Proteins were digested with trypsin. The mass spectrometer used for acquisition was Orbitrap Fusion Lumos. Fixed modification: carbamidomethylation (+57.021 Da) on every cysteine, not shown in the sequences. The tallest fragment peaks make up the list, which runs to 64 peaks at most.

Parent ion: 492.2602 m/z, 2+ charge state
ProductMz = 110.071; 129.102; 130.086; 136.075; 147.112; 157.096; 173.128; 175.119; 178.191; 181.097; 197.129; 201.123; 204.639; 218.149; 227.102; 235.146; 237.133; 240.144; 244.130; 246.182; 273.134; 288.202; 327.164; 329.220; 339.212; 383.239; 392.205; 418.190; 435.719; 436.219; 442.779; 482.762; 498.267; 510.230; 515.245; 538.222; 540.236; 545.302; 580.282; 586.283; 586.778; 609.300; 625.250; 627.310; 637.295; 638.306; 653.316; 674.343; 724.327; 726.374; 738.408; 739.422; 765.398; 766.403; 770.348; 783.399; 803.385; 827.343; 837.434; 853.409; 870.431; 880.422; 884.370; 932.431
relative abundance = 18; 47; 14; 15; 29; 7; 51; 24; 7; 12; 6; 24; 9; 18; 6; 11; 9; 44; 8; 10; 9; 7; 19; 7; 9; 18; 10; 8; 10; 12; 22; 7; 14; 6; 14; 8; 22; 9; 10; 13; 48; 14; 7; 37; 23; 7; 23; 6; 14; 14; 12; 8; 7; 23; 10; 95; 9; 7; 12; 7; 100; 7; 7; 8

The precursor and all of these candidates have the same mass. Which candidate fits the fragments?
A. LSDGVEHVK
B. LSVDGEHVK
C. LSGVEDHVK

LSGVEDHVK, option C. How many b and y ions does each candidate match? 8 for A, 8 for B and 11 for C.

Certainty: 99%
Fragment ions:
- H immonium, 110.071
- y(1)-H2O, 129.102
- y(1)-NH3, 130.086
- y(1), 147.112
- internal GV, 157.096
- a(2), 173.128
- b(2), 201.123
- internal HV, 237.133
- internal SGV, 244.130
- y(2), 246.182
- y(3), 383.239
- y(7)^2, 392.205
- y(8)^2, 435.719
- y(4), 498.267
- y(5)-H2O, 609.300
- y(5), 627.310
- y(6), 726.374
- y(7), 783.399
- y(8)-NH3, 853.409
- y(8), 870.431